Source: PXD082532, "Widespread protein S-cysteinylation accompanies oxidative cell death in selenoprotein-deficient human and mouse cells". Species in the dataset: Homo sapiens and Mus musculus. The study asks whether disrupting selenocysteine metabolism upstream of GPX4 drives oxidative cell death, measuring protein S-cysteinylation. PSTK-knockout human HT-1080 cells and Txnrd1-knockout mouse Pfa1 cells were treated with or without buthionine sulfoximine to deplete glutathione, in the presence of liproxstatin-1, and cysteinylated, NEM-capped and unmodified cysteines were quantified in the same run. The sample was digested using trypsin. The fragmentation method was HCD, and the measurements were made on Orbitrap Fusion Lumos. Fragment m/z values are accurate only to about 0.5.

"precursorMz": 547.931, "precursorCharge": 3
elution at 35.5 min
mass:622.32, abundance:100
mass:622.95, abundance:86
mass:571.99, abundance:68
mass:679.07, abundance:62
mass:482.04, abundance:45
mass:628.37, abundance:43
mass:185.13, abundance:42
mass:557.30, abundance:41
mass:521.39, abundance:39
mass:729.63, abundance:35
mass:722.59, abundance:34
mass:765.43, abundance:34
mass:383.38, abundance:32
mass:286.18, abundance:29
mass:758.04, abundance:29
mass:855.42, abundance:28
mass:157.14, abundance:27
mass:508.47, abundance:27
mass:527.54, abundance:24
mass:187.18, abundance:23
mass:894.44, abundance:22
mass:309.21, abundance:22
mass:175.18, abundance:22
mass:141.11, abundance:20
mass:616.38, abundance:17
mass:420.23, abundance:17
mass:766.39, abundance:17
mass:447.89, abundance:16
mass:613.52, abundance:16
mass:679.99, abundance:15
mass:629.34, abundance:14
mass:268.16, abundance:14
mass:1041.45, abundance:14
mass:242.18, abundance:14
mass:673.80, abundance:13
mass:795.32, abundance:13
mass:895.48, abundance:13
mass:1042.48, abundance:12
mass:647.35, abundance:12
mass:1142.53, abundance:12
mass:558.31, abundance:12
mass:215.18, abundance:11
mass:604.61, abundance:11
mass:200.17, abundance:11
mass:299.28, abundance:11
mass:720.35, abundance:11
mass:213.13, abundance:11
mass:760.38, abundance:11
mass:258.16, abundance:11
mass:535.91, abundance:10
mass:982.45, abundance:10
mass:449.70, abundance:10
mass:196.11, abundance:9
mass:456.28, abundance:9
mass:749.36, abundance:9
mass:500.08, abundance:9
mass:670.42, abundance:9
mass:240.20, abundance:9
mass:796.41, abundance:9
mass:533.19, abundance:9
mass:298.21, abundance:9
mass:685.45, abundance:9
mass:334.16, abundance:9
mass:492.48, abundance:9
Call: (+26.02)-TGTITTFEHAHNMR 0.80
Identified fragments: y10²⁺ at 622.32; y9²⁺ at 571.99; y11²⁺ at 679.07; y5 at 628.37; b2 at 185.13; y4 at 557.30; y8²⁺ at 521.39; y12²⁺ at 729.63; y6 at 765.43; y6²⁺ at 383.38; b3 at 286.18; y13²⁺ at 758.04; a2 or y1-H2O at 157.14; y7 at 894.44; y1 at 175.18; y3 at 420.23; y6+i at 766.39; y7²⁺ at 447.89; y5+i at 629.34; b3-H2O at 268.16; y8 at 1041.45; y7+i at 895.48; y9 at 1142.53; y4+i at 558.31; a3 at 258.16